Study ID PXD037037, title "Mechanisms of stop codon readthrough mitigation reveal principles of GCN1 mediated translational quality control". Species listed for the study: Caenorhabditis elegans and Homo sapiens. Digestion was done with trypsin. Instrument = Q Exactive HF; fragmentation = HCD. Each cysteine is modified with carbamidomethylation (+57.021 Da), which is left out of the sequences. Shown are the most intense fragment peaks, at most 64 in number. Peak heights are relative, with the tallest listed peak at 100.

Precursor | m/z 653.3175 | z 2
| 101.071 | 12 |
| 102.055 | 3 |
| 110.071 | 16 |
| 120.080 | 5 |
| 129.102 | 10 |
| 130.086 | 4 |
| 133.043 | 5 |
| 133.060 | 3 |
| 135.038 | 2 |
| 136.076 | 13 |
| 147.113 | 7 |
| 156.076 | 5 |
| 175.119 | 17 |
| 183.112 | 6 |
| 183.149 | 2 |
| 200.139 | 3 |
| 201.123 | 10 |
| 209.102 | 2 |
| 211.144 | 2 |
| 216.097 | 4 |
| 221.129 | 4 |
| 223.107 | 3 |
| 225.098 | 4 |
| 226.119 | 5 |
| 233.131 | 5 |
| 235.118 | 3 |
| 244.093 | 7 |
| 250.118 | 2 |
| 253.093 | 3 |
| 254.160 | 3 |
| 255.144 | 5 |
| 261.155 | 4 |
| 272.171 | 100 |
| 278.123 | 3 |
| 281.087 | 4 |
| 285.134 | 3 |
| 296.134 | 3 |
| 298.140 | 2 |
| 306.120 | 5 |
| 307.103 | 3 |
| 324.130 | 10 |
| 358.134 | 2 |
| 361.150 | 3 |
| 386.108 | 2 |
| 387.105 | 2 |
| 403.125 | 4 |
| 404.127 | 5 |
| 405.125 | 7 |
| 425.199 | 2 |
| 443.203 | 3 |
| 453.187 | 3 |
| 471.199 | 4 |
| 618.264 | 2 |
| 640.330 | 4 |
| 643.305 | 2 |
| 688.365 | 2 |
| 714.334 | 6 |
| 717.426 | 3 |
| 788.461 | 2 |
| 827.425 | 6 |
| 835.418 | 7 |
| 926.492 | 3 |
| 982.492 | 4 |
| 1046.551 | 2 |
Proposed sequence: AN(deam)HFFTVTDPR [85%]; alternatively something else [15%]
Mods: deamidation on N2
Precursor mass error: +4.2 ppm
Intensity explained: 55%
Bond coverage: 5 of 10
Neutral mass: 1304.620 Da
Order not fixed by the main ion series: A1-H3, T6-D9
Fragment ions: y2 at 272.171 | y1 at 175.119 | H immonium at 110.071 | b3 at 324.130 | internal TV at 201.123 | y7 at 835.418 | internal TV-H2O at 183.112 | b3-H2O at 306.120 | F immonium at 120.080 | y2-NH3 at 255.144 | b4 at 471.199 | y8 at 982.492 | internal N(deam)H-CO at 225.098 | a3 at 296.134 | a4 at 443.203 | y2-H2O at 254.160 | internal N(deam)H at 253.093 | b3-NH3 at 307.103 | internal HF at 285.134 | b4-H2O at 453.187 | b5 at 618.264 | y6 at 688.365